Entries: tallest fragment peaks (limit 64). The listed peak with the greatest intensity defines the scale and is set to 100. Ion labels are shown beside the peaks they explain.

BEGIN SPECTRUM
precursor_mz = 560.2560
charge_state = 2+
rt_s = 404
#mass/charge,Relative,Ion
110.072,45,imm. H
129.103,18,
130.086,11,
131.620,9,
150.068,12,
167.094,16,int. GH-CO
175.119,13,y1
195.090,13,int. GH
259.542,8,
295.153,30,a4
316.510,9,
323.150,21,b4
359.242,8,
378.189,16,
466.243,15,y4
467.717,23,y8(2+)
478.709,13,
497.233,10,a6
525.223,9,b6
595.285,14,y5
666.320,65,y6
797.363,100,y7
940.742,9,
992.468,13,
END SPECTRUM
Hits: {"GAGHMAEGYAR": 0.99}
Formula: C46H70N16O15S
Theoretical neutral mass: 1118.4927 Da
Precursor error: +4.2 ppm
Explained intensity: 75%
Source protein: Acetolactate synthase catalytic subunit, mitochondrial (ILV2, P07342)
Location: 141-151
Peptide ends: one end was not made by the enzyme

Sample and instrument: Sample from Saccharomyces cerevisiae. Cleavage enzyme: trypsin. The technique used to fragment the peptides was HCD.